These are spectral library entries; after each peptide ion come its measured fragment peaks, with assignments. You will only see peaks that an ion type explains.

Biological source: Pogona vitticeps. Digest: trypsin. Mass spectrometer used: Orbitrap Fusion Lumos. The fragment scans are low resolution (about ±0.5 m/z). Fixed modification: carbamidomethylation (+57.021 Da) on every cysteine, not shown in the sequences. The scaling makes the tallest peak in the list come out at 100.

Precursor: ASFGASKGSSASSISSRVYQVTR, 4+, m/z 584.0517
691.93   29 y12(2+); 771.18   19 y14(2+); 793.44   7 b9;
814.75   19 y15(2+); 843.21   100 y16(2+); 862.45   5 b10-H2O;
880.45   7 b10; 950.75   14 y18(2+)
Confidence in the match: high

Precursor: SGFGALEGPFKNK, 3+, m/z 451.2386
261.23   27 y2; 389.33   25 y3; 403.31   30 y11(3+);
410.45   28 y7(2+); 445.50   28 parent-H2O(3+); 466.59   35 y8(2+);
502.52   53 y9(2+); 530.68   86 y10(2+); 536.42   26 y4;
604.60   46 y11(2+); 633.25   57 y5 or y12(2+); 690.43   100 y6;
819.43   71 y7; 932.50   35 y8; 1060.56   21 y10
Confidence in the match: high

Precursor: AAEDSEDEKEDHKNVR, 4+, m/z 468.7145
175.14   10 y1; 327.39   96 y5(2+); 384.88   17 y6(2+);
388.27   17 y3; 496.08   38 y12(3+); 513.37   17 y8(2+);
516.32   26 y4; 534.55   68 y13(3+); 577.53   68 y14(3+) or y9(2+);
601.24   42 y15(3+) or b11-H2O(2+); 635.44   49 y10(2+) or y5-H2O; 653.48   17 y5;
699.99   32 y11(2+); 743.59   82 y12(2+); 768.48   9 y6;
792.08   27 y13-H2O(2+); 801.11   100 y13(2+); 897.55   10 y7;
1025.61   5 y8
Confidence in the match: high

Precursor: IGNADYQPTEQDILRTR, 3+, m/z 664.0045
566.55   16 y9(2+); 614.83   100 y10(2+); 678.98   33 y11(2+);
760.46   62 y12(2+); 780.02   25 b14(2+); 817.91   54 y13(2+);
853.43   66 y14(2+); 910.58   52 y15(2+); 938.97   90 y16(2+);
1228.69   25 y10
Confidence in the match: high